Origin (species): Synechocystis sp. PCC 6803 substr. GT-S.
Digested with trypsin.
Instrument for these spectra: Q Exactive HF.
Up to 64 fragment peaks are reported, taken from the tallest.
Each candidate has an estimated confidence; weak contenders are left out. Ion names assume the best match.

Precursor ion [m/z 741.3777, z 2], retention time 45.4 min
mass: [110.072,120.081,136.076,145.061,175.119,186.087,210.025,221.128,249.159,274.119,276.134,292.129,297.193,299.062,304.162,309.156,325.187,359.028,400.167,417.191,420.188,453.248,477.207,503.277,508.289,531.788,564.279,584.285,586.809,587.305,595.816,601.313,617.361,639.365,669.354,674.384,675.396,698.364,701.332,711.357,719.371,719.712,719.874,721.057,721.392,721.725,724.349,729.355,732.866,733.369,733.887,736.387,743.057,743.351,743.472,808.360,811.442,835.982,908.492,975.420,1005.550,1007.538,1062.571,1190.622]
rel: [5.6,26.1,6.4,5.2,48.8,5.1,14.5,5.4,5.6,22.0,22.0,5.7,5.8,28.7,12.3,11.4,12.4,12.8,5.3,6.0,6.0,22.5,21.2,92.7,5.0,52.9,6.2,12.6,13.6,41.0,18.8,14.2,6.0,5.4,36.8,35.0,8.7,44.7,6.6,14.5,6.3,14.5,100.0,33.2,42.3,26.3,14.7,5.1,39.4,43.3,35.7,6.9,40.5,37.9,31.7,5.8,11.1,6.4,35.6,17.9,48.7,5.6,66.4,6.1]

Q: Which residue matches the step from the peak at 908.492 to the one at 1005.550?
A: Here the gap is 97.058, a match for proline (P) with its residue mass of 97.053.

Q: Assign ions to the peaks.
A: 110.07 -> immonium H; 120.08 -> immonium F; 145.06 -> b1; 175.12 -> y1; 186.09 -> internal QG; 274.12 -> b2-H2O; 276.13 -> internal FQ; 292.13 -> b2; 304.16 -> y2; 420.19 -> b3; 477.21 -> b4; 503.28 -> y9²⁺; 531.79 -> y10²⁺; 586.81 -> y11-H2O²⁺; 587.31 -> y11-NH3²⁺; 595.82 -> y11²⁺; 617.36 -> y5; 669.35 -> y12²⁺; 674.38 -> y6; 732.87 -> prec-NH3²⁺; 733.37 -> prec-NH3²⁺ 13C; 811.44 -> y7; 908.49 -> y8; 1005.55 -> y9; 1062.57 -> y10; 1190.62 -> y11

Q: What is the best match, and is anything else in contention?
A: [+43.0058]-TFQGPPHGITVER
Confidence in the match: probable, 90%

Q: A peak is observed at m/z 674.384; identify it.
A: The peak at m/z 674.384 is y6: the last 6 residues (GITVER), charge 1+.